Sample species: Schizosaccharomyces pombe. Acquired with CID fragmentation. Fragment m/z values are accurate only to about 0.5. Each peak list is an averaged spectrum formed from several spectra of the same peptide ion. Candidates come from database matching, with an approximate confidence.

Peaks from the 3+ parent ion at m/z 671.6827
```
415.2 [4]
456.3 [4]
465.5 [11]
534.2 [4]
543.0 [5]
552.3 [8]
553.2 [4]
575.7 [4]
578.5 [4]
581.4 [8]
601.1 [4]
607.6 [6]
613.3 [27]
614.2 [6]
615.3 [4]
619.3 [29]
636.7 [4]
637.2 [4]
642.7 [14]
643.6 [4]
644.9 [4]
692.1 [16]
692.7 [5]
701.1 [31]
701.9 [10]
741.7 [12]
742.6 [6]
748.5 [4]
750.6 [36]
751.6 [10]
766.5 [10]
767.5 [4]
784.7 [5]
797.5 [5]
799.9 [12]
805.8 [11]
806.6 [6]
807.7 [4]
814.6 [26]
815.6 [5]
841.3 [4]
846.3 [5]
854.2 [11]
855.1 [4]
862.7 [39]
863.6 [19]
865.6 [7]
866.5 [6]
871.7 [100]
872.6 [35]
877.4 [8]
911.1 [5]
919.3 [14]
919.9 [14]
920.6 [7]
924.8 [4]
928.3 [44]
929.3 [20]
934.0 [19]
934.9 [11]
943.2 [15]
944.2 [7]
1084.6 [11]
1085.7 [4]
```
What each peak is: 415.2 = y3, 552.3 = y4, 766.5 = y6, 465.5 = y7++, 701.1 = y11++, 750.6 = y12++, 814.6 = y13++, 871.7 = y14++, 928.3 = y15++, 619.3 = y15+++, 613.3 = b6, 1084.6 = b10, 543.0 = b10++, 799.9 = b14++, 865.6 = b15++, 934.0 = b16++, 553.2 = y4 13C, 614.2 = b6 13C, 767.5 = y6 13C, 1085.7 = b10 13C
Top hit: SAINQVVTRDYTIHMHK 99%
PTMs: none | Elemental formula: C87H141N27O26S | Protein match: Large ribosomal subunit protein eL31 (rpl31, Q9URX6) | Position in protein: 7-23 | Protein's organism: Schizosaccharomyces pombe